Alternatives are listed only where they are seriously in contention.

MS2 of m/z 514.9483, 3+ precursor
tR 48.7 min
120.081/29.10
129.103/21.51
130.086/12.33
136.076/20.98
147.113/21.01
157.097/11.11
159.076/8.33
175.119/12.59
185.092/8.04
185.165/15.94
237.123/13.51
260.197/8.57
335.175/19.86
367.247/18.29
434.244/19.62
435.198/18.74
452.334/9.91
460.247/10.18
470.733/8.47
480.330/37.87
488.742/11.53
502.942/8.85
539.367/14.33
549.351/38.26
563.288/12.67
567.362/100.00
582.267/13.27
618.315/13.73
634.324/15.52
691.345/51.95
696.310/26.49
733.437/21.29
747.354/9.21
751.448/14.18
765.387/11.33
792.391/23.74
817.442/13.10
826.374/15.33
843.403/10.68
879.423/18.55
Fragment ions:
m/z 147.113: y1
m/z 335.175: y3
m/z 434.244: y4
m/z 563.288: y5
m/z 634.324: y6
m/z 691.345: y7
m/z 792.391: y8
m/z 879.423: y9
m/z 488.742: y10++
m/z 367.247: b3
m/z 480.330: b4
m/z 567.362: b5
m/z 751.448: b7
m/z 129.103: y1-H2O
m/z 130.086: y1-NH3
m/z 175.119: b3-H2O++
m/z 549.351: b5-H2O
m/z 733.437: b7-H2O
m/z 452.334: a4
m/z 539.367: a5
m/z 157.097: internal VG
m/z 159.076: internal TG
m/z 185.092: internal SP
Candidate sequences:
1. RPLLSPSTGAEVGMK: firm
Modifications: none
Elemental formula: C66H115N19O21S
Theoretical neutral mass: 1541.8236 Da
Error: -0.3 ppm
Cleavages seen: 11 of 14
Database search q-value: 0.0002
Precursor neutral mass: 1541.823 Da

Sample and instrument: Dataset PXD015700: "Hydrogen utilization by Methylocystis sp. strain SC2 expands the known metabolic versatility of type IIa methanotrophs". Organism: Methylocystis hydrogenophila. The sample: strain: SC2; material: cells. The peptides come from proteins digested with trypsin. Mass spectrometer: Q Exactive.